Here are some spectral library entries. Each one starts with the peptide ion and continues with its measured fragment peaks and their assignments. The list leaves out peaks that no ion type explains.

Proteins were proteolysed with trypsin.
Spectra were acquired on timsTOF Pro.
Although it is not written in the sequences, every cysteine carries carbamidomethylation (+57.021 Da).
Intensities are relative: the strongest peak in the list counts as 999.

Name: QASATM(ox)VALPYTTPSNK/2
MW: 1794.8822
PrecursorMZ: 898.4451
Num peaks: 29
358.1703 37 b4
427.2300 38 y4-H2O
431.2289 31 M(ox)VAL internal
442.1911 92 b5-NH3
445.2379 414 y4
459.2162 50 b5
463.2130 34 PYTT internal
542.2531 45 b6-CH4SO
546.2957 78 y5
589.2217 69 b6-NH3
606.2550 58 b6
647.3347 91 y6
677.3237 56 a7
687.3044 154 b7-H2O
705.3257 167 b7
712.3631 26 b8-CH4SO
758.3448 28 b8-H2O
759.3293 288 b8-NH3
776.3539 148 b8
798.8895 44 y15²⁺
810.3936 43 y7
871.4192 252 b9-H2O
907.4474 999 y8
1020.5330 318 y9
1091.5654 412 y10
1190.6344 122 y11
1333.6499 30 b13-H2O
1337.6768 44 y12
1795.8824 939 precursor
Probability correct: 99%